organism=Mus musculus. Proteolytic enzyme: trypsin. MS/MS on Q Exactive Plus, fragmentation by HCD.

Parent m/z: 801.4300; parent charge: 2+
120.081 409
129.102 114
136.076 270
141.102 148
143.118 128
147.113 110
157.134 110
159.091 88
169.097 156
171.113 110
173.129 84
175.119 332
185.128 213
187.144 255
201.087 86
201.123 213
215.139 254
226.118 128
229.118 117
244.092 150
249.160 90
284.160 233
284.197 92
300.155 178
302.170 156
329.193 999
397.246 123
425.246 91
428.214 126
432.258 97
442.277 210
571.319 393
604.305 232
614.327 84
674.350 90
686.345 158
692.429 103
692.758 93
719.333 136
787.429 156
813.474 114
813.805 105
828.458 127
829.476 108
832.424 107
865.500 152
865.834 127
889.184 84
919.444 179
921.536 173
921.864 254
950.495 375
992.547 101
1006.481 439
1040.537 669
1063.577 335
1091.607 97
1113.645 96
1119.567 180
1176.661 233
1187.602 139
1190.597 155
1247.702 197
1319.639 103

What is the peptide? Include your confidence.
TLSLFPDTLLGDPGR
Conf.: secure

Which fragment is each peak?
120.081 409 imm. F
129.102 114 n/a
136.076 270 n/a
141.102 148 n/a
143.118 128 n/a
147.113 110 n/a
157.134 110 n/a
159.091 88 n/a
169.097 156 n/a
171.113 110 n/a
173.129 84 n/a
175.119 332 y1
185.128 213 n/a
187.144 255 a2
201.087 86 n/a
201.123 213 n/a
215.139 254 b2
226.118 128 n/a
229.118 117 n/a
244.092 150 n/a
249.160 90 n/a
284.160 233 b3-H2O
284.197 92 int. LLG
300.155 178 n/a
302.170 156 b3
329.193 999 y3
397.246 123 b4-H2O
425.246 91 n/a
428.214 126 n/a
432.258 97 n/a
442.277 210 n/a
571.319 393 n/a
604.305 232 n/a
614.327 84 y6
674.350 90 n/a
686.345 158 n/a
692.429 103 n/a
692.758 93 n/a
719.333 136 n/a
787.429 156 n/a
813.474 114 n/a
813.805 105 n/a
828.458 127 y8
829.476 108 n/a
832.424 107 n/a
865.500 152 n/a
865.834 127 n/a
889.184 84 n/a
919.444 179 n/a
921.536 173 n/a
921.864 254 n/a
950.495 375 n/a
992.547 101 n/a
1006.481 439 n/a
1040.537 669 y10
1063.577 335 n/a
1091.607 97 n/a
1113.645 96 n/a
1119.567 180 n/a
1176.661 233 n/a
1187.602 139 y11
1190.597 155 n/a
1247.702 197 n/a
1319.639 103 n/a

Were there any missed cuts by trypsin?
Missed sites: 0.

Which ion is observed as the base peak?
At m/z 329.193: y3, corresponding to the last 3 residues (PGR), charge 1+.